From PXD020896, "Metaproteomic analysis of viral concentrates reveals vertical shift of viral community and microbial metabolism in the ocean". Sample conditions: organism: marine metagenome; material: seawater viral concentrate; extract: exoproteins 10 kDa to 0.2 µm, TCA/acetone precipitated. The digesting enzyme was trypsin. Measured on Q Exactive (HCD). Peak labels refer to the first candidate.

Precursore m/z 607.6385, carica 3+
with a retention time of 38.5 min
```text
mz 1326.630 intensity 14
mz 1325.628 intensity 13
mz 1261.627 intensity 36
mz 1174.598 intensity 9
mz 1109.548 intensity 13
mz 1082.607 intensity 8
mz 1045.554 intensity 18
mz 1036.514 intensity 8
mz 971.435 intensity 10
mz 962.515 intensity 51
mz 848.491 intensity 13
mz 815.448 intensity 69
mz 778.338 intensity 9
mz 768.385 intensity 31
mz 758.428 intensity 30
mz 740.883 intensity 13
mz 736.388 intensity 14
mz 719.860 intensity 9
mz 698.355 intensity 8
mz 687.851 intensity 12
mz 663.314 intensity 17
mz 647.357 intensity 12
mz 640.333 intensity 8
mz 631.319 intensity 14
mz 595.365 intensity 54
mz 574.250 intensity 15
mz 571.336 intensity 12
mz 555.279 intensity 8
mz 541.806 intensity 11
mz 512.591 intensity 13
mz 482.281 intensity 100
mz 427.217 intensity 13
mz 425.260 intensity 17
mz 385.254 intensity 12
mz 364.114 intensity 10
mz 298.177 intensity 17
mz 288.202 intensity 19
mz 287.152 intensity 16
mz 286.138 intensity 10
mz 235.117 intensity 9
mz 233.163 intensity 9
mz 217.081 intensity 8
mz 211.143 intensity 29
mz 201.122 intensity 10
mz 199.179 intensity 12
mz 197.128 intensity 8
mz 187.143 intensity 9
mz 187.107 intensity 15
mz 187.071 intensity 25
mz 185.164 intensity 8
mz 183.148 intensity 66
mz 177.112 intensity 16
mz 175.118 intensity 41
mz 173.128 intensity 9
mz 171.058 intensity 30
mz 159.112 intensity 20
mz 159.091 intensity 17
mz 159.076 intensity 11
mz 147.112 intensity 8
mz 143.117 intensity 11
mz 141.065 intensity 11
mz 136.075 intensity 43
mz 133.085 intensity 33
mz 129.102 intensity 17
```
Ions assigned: 482.281 -> y4, 815.448 -> y7, 183.148 -> internal PL-CO, 595.365 -> y5, 962.515 -> y8, 136.075 -> Y immonium, 175.118 -> y1, 1261.627 -> y11-CH4SO, 768.385 -> y13²⁺, 758.428 -> y6, 211.143 -> internal PL, 187.071 -> b2, 288.202 -> y2, 1045.554 -> y9-CH4SO, 298.177 -> internal PLS, 663.314 -> y11²⁺, 425.260 -> y3, 574.250 -> internal PLSEM(ox), 736.388 -> y13-CH4SO²⁺, 631.319 -> y11-CH4SO²⁺, 1326.630 -> y11 isotope, 1325.628 -> y11, 512.591 -> y13³⁺, 427.217 -> internal PLSE, 1109.548 -> y9, 159.076 -> a2, 201.122 -> internal LS, 286.138 -> b3, 364.114 -> internal SEM(ox), 1174.598 -> y10-CH4SO, 719.860 -> y12²⁺, 173.128 -> internal LS-CO, 555.279 -> y9²⁺, 217.081 -> internal SE, 197.128 -> internal VP
First choice: ADVPLSEM(ox)FGYIGHLR
Probability correct: 99%
Other possibilities: none in contention
Share of listed intensity explained: 70% | Backbone bonds with an ion: 13 of 15 | Order taken from the database: A1-D2, S6-E7